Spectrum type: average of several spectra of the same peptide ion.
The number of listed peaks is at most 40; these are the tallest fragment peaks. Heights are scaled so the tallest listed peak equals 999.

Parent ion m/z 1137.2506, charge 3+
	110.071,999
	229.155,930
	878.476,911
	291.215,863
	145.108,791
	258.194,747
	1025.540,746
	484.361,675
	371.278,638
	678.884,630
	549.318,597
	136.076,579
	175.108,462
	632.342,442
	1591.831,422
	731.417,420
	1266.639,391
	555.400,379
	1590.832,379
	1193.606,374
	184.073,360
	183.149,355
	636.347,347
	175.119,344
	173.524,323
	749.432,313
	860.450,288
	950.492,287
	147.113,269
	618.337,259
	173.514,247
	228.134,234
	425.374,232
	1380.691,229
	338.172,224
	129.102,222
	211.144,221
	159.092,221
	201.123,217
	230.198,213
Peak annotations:
- y1 +R, 175.119
- y7, 950.492
- y11, 1380.691
- y13 +PI, 1590.832
- y21^2, 1266.639
- b1 +[iTRAQ4plex]-L, 258.194
- b3 +YQ, 549.318
- b4 +S, 636.347
- b5 +L, 749.432
- b6 +E, 878.476
- b7 +F, 1025.540
- b4-H2O, 618.337
- b5-H2O, 731.417
- a1, 230.198
- int(PI-CO), 183.149
- int(SL), 201.123
- int(PI), 211.144
- imm(H), 110.071
- imm(Y), 136.076
- imm(W), 159.092
- tag ion, 145.108
- y13 isotope, 1591.831
Best match: [iTRAQ4plex]-LYQSLEFPSSC[Carbamidomethyl]LLHPITSIEYQWIQGR, probability 90%
Mods: an iTRAQ 4-plex tag on the N-terminus and carbamidomethylation on C11
Share of listed intensity explained: 56%
Order taken from the database: Y2-Q3, P8-H14, P15-I16, T17-E20, Y21-G26

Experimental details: In terms of species, the sample is from Plasmodium falciparum. Fragmented using HCD.